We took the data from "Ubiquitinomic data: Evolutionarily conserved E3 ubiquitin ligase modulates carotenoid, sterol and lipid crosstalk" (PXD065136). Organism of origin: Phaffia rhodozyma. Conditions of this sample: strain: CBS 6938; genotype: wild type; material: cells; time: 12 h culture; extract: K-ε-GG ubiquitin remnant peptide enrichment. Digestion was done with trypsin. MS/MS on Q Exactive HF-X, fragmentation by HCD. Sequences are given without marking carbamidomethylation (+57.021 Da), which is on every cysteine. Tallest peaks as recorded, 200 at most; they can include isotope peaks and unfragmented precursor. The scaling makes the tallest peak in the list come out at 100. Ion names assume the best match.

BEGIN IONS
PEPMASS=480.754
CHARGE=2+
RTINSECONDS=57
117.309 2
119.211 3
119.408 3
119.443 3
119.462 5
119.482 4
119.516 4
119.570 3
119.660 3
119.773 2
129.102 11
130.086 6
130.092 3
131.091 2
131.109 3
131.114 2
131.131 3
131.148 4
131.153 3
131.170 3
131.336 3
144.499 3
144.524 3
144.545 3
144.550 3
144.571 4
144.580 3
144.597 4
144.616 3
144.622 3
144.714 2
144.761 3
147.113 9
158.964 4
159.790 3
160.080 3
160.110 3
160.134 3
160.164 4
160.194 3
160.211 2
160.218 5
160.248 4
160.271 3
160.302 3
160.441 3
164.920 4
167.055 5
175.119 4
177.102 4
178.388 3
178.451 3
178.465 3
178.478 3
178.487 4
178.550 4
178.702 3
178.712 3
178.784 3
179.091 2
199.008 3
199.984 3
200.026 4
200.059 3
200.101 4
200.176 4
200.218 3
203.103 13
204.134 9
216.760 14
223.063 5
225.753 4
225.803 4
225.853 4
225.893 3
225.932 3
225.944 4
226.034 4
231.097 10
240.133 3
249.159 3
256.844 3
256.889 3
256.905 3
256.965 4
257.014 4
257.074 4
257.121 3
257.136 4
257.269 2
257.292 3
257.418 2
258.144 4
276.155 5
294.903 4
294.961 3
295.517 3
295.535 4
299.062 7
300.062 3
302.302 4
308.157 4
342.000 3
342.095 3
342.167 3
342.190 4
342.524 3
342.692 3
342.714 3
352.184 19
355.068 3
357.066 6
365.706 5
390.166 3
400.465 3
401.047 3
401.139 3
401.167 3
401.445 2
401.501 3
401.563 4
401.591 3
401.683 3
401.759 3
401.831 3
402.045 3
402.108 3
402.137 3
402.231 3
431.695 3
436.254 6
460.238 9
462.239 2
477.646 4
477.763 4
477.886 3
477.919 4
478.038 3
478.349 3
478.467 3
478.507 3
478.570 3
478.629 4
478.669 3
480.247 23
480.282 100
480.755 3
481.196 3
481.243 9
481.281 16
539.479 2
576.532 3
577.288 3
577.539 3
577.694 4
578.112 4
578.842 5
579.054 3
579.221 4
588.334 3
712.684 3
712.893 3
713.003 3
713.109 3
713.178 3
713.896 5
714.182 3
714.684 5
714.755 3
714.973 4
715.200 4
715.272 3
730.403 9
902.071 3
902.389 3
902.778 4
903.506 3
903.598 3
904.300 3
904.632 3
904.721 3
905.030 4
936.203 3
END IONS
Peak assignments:
y1-H2O	129.10
y1-NH3	130.09
y1	147.11
a2	203.10
b2	231.10
y2-H2O	258.14
y2	276.16
y7++	365.71
y4	460.24
precursor++	480.76
y5	588.33
y7	730.40
Match: TEAAKPSEK, probability 90%
Calculated mass: 959.4924 Da | Share of listed intensity explained: 10% | Organism: Phaffia rhodozyma | Neutral mass: 959.493 Da | Order not shown by the fragments: T1-E2, P6-S7